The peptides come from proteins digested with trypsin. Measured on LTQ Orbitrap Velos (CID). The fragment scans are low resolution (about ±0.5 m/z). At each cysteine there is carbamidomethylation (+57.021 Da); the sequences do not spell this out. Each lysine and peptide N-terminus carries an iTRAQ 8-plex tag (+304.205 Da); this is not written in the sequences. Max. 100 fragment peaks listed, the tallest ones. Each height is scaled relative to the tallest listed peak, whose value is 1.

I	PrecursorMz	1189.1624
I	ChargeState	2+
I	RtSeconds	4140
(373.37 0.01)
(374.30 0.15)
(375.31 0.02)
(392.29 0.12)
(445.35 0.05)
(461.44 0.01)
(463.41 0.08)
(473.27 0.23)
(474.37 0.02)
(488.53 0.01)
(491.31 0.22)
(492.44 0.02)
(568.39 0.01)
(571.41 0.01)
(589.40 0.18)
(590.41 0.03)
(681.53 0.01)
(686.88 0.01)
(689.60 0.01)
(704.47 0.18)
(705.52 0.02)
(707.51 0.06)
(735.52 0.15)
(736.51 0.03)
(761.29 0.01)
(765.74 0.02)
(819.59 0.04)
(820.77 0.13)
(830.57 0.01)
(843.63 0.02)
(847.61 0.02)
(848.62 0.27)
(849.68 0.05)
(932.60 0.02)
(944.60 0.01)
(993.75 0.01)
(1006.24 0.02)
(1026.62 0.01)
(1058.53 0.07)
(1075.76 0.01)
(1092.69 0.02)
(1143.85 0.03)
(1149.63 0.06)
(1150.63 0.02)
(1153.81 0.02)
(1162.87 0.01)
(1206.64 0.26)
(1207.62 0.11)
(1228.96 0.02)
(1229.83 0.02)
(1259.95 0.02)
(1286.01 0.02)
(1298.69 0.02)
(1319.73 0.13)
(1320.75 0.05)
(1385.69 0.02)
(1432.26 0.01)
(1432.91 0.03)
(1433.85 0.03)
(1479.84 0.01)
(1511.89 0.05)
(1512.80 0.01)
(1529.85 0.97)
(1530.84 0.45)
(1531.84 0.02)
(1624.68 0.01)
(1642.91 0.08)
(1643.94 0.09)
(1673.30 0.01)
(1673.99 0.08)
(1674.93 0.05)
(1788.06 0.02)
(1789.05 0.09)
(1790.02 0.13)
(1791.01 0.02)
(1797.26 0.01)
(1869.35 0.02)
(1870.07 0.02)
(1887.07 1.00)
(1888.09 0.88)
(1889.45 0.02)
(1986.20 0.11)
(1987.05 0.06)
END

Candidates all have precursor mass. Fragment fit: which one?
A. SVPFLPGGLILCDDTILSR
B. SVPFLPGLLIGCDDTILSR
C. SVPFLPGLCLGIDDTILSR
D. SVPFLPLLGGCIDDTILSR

The answer is D, SVPFLPLLGGCIDDTILSR. Matching the b and y ions to the spectrum gives 21 for A, 21 for B, 20 for C and 27 for D.

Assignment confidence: probable, 90%
Marked peaks: 589.40 y5; 704.47 y6; 819.59 y7; 932.60 y8; 1092.69 y9; 1149.63 y10; 1206.64 y11; 1319.73 y12; 1432.91 y13; 1529.85 y14; 1642.91 y15; 1790.02 y16; 1887.07 y17; 1986.20 y18; 392.29 b1; 491.31 b2; 735.52 b4; 848.62 b5; 1673.99 b13; 1789.05 b14; 1511.89 y14-H2O; 473.27 b2-H2O; 1153.81 b8-H2O; 463.41 a2; 707.51 a4; 1143.85 a8; 474.37 b2-H2O isotope; 492.44 b2 isotope; 590.41 y5 isotope; 705.52 y6 isotope; 736.51 b4 isotope; 849.68 b5 isotope; 1150.63 y10 isotope; 1207.62 y11 isotope; 1320.75 y12 isotope; 1433.85 y13 isotope; 1530.84 y14 isotope; 1643.94 y15 isotope; 1674.93 b13 isotope; 1791.01 y16 isotope; 1888.09 y17 isotope; 1987.05 y18 isotope